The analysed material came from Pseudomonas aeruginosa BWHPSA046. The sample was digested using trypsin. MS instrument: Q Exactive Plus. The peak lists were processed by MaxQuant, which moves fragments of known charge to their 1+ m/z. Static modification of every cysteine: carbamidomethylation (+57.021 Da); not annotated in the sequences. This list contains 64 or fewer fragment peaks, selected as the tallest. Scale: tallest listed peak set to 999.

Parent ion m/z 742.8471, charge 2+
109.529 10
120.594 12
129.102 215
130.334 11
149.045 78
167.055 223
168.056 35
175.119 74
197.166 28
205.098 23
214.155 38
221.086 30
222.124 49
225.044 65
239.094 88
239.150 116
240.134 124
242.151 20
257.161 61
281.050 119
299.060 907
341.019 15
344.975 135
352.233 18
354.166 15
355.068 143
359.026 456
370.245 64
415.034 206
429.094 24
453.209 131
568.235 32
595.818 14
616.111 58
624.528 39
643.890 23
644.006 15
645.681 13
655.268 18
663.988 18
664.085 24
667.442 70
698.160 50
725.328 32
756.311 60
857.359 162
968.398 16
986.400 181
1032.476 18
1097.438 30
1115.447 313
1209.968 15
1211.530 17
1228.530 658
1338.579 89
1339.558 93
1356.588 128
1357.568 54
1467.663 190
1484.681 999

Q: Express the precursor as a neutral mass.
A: Applying (m/z − 1.00728) × 2 yields 1483.680 Da.

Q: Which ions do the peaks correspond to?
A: 1484.68 -> p, 1228.53 -> y10, 1115.45 -> y9, 986.40 -> y8, 857.36 -> y7, 453.21 -> y3, 1356.59 -> y11, 240.13 -> b2-NH3, 239.15 -> b2-H2O, 1339.56 -> y11-NH3, 1338.58 -> y11-H2O, 175.12 -> y1, 370.25 -> b3, 257.16 -> b2, 756.31 -> y6, 568.24 -> y4, 1097.44 -> y9-H2O, 1032.48 -> b9, 655.27 -> y5, 352.23 -> b3-H2O, 968.40 -> y8-H2O

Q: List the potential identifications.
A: KQIEETTSDYDR
Match confidence: 99%

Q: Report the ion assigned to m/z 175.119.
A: The peak at m/z 175.119 is the ion y1, which here means the last residue (R), charge 1+.

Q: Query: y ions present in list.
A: y1, y3, y4, y5, y6, y7, y8, y9, y10 and y11.

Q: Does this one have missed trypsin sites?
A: No cut occurred after K1, so the count is 1.

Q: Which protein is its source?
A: Chaperonin GroEL (groEL, P30718), residues 351 to 362.